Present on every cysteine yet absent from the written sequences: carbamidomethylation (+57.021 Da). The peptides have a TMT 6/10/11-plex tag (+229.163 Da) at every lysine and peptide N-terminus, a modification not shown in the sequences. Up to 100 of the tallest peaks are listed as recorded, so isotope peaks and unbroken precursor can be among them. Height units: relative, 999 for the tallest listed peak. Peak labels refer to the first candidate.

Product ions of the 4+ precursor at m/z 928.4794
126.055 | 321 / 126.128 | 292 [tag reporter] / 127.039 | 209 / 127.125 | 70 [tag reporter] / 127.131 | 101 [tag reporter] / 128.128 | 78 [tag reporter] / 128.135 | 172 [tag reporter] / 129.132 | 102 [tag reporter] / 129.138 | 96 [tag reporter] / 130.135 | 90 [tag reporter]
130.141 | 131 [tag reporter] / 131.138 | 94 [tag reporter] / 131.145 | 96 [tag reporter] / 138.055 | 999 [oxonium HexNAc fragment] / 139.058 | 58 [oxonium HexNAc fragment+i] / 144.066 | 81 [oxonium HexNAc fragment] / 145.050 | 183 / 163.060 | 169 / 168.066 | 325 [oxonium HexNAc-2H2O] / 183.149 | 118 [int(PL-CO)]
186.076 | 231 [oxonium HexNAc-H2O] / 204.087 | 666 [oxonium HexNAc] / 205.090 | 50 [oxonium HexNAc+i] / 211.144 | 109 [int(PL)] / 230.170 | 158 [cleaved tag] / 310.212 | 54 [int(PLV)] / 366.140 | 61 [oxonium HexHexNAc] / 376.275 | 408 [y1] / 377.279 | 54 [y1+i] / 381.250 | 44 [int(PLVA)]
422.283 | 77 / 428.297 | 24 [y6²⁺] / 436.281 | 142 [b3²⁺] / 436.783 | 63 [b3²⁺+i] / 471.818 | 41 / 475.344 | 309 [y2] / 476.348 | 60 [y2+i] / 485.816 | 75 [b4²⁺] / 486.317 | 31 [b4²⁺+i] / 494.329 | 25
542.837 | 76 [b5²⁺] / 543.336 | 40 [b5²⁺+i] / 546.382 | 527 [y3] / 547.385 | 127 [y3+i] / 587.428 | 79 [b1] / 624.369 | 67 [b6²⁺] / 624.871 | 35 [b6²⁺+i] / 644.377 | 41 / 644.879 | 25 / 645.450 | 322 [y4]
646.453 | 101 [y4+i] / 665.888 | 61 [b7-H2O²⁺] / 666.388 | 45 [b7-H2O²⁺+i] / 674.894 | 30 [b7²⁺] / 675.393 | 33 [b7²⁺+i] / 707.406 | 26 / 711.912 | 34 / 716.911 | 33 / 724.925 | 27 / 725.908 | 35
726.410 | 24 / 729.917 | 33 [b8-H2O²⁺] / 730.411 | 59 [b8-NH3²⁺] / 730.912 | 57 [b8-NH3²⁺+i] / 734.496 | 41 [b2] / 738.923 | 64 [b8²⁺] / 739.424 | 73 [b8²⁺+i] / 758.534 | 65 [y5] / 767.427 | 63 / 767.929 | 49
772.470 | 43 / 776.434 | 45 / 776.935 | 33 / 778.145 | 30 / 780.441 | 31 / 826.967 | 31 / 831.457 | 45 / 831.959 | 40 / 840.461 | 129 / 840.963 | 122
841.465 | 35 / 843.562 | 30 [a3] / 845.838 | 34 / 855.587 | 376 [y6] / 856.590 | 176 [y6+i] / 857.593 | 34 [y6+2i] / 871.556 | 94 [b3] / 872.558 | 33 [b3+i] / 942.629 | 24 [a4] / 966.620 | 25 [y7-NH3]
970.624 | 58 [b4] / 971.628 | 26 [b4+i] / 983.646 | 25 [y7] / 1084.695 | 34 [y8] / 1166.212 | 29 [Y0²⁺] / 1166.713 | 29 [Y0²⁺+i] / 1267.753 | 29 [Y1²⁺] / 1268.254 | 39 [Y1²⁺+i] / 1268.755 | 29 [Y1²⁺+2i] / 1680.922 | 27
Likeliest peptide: KFHVN(+1378.48)YTQPLVAVK selected as M+1 (strong, 90%)
Mods: an N-glycan of composition HexNAc2Hex6 on N5
Formula: C154[13C]12H268N25[15N]3O65
Share of listed intensity explained: 81%
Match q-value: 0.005
Source protein: Sodium/potassium-transporting ATPase subunit beta-2 (Atp1b2, P14231)
Position in protein: 234-247
Organism: Mus musculus
Stretches of unproven order: none

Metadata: The biological source of the sample is Mus musculus. Conditions of this sample: run type: fraction series; material: hippocampus; time: 12 months of age; extract: RIPA-insoluble fraction (8 M urea, 2% SDS); tmt mix: wild type and N40K transgenic; fraction: 32. The proteins had been digested by trypsin. Tandem mass spectra were obtained on Q Exactive HF by means of HCD fragmentation.